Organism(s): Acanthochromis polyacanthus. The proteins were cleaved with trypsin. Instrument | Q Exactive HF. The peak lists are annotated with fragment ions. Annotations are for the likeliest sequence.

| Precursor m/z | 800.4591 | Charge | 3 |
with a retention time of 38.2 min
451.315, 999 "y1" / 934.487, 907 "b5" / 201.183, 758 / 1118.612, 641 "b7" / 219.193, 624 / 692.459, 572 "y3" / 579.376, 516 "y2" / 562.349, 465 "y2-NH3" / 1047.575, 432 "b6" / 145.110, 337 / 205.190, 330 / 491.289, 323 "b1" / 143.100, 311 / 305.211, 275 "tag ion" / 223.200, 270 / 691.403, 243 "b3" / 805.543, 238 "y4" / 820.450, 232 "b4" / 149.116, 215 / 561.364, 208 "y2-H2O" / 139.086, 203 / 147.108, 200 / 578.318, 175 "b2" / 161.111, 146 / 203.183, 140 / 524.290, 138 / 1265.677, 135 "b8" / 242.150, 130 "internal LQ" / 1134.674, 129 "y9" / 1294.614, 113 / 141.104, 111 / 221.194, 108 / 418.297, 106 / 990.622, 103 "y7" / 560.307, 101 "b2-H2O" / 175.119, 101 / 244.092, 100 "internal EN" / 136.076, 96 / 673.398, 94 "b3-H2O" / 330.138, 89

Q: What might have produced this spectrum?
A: (itraq8)-WSIENIAFGSGGALLQK(itraq8)
Estimated probability: 99%

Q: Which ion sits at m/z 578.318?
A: Peak m/z 578.318 -> b2: the first 2 residues (WS), charge 1+.

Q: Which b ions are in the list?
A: b1, b2, b3, b4, b5, b6, b7 and b8.

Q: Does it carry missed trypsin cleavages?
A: No missed cleavages.

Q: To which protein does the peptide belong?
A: Nicotinamide phosphoribosyltransferase (A0A3Q1G4Q1), residues 372 to 388.